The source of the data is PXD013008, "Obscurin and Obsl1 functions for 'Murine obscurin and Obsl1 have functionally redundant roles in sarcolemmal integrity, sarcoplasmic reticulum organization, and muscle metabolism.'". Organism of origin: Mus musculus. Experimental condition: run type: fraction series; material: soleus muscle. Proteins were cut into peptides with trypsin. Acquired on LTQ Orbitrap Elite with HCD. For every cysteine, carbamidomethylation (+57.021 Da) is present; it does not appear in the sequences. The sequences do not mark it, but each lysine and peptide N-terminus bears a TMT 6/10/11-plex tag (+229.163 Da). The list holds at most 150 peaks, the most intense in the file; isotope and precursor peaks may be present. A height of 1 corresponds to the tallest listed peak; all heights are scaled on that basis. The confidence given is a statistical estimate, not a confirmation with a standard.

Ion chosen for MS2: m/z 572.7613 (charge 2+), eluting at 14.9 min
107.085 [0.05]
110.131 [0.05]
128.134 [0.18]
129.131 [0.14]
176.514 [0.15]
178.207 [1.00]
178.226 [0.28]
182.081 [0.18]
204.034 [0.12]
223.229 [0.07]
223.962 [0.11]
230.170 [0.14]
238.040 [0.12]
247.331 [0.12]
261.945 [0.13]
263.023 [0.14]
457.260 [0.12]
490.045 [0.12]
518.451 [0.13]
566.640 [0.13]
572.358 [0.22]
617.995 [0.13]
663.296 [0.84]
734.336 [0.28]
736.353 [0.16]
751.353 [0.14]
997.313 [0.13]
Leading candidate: ASCDAQTY (55%)
Observed mass: 1143.508 Da
Peak identities: 128.134 -> tag reporter, 129.131 -> tag reporter, 182.081 -> y1, 230.170 -> cleaved tag, 663.296 -> b4, 734.336 -> b5